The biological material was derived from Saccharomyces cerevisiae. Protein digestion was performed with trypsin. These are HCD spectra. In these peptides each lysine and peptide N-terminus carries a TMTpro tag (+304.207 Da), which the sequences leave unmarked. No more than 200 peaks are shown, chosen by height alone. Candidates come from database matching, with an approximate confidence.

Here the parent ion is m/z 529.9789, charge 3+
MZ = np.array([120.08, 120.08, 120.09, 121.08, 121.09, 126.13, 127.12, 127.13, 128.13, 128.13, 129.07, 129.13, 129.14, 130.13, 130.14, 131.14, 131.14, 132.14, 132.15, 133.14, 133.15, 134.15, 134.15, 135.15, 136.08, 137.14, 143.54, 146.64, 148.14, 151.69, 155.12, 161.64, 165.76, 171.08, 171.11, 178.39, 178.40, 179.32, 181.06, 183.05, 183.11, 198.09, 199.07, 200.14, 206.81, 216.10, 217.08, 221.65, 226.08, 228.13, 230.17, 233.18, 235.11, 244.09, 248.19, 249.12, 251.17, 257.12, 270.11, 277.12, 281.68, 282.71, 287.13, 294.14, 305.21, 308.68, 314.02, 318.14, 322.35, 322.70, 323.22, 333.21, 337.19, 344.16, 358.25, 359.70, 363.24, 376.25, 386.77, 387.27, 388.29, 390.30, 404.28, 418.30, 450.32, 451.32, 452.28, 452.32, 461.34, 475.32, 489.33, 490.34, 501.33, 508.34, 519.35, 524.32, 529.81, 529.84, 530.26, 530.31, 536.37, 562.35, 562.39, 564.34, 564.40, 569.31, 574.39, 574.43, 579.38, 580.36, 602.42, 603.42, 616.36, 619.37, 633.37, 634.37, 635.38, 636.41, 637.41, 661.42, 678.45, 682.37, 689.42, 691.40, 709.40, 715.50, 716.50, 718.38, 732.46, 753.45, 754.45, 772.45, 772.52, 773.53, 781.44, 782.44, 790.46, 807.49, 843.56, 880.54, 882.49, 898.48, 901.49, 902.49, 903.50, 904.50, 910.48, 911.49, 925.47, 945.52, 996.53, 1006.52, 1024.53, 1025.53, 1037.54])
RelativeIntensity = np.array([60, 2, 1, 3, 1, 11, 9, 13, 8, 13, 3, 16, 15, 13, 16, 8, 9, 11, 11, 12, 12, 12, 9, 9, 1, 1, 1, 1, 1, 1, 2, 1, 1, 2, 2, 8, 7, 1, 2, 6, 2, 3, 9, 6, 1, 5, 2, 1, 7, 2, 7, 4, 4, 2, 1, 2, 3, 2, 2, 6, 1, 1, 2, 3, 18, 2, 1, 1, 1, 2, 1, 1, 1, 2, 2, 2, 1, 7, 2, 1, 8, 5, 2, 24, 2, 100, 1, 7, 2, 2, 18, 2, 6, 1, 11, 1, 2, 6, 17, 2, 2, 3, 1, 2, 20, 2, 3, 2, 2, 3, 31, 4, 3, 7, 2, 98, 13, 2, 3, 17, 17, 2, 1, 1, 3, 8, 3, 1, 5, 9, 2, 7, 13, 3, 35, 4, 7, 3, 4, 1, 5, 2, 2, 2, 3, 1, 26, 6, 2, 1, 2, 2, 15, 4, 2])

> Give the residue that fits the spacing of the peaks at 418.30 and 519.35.
The gap equals 101.05 and corresponds to threonine (T), which has a residue mass of 101.05.

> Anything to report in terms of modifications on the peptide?
Negative.

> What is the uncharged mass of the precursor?
Result 1586.915 Da; calc: (m/z − 1.00728) × 3.

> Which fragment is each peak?
451.32: y_1
564.40: y_2
282.71: y_2++
678.45: y_3
807.49: y_4
418.30: b_1
519.35: b_2
634.37: b_3
781.44: b_4
910.48: b_5
1024.53: b_6
661.42: y_3-NH3
790.46: y_4-NH3
501.33: b_2-H2O
616.36: b_3-H2O
1006.52: b_6-H2O
390.30: a_1
753.45: a_4
882.49: a_5
996.53: a_6
199.07: int TD-H2O
200.14: int NL-CO
216.10: int EN-CO
217.08: int TD
226.08: int EN-H2O
228.13: int NL
244.09: int EN
249.12: int FE-CO
277.12: int FE
120.08: Imm-F
305.21: intact tag
126.13: reporter ion
127.12: reporter ion
127.13: reporter ion
128.13: reporter ion
128.13: reporter ion
129.13: reporter ion
129.14: reporter ion
130.13: reporter ion
130.14: reporter ion
131.14: reporter ion
131.14: reporter ion
132.14: reporter ion
132.15: reporter ion
133.14: reporter ion
133.15: reporter ion
134.15: reporter ion
134.15: reporter ion
135.15: reporter ion
121.08: Imm-F M+1
452.32: y_1 M+1
635.38: b_3 M+1
754.45: a_4 M+1
782.44: b_4 M+1
911.49: b_5 M+1
1025.53: b_6 M+1

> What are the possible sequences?
LTDFENLK
Probability correct: 0.99

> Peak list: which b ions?
b1, b2, b3, b4, b5 and b6.

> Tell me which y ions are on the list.
y1, y2, y3 and y4.

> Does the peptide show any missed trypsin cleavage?
None present.